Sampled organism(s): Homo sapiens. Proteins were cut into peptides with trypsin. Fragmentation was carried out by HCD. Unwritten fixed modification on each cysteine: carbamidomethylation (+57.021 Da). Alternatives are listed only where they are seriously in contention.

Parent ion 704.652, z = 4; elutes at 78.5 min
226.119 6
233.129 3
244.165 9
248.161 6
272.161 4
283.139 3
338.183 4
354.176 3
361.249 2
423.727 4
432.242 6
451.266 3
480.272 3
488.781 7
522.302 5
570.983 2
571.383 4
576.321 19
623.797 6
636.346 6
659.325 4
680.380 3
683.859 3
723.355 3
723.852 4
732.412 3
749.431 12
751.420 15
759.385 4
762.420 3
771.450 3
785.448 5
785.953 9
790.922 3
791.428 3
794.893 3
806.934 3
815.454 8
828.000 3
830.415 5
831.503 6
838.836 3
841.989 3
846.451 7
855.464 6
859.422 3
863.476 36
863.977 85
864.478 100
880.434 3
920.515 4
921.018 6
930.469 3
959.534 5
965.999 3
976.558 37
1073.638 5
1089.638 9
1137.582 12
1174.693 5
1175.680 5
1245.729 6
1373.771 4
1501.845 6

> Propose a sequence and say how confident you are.
1. TVHLANLNLLPQGAQATSELRQVLTK	99%

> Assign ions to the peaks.
y(2)+ 248.16, y(3)+ 361.25, y(9)+ 1073.64, y(10)+ 1174.69, y(11)+ 1245.73, y(12)+ 1373.77, y(14)+ 1501.85, y(14)++ 751.42, y(15)++ 815.45, y(16)++ 863.98, y(16)+++ 576.32, y(17)++ 920.52, b(3)+ 338.18, b(4)+ 451.27, b(5)+ 522.30, b(6)+ 636.35, b(7)+ 749.43, b(8)+ 863.48, b(8)++ 432.24, b(9)+ 976.56, b(9)++ 488.78, b(10)+ 1089.64, b(15)++ 785.95, y(15)-NH3++ 806.93, y(16)-NH3++ 855.46, b(7)-NH3+ 732.41, b(8)-NH3+ 846.45, b(8)-NH3++ 423.73, b(9)-NH3+ 959.53, b(9)-NH3++ 480.27, int(PQ) 226.12, int(PQG) 283.14, int(PQGA) 354.18, y(16)++ 13C 864.48, y(17)++ 13C 921.02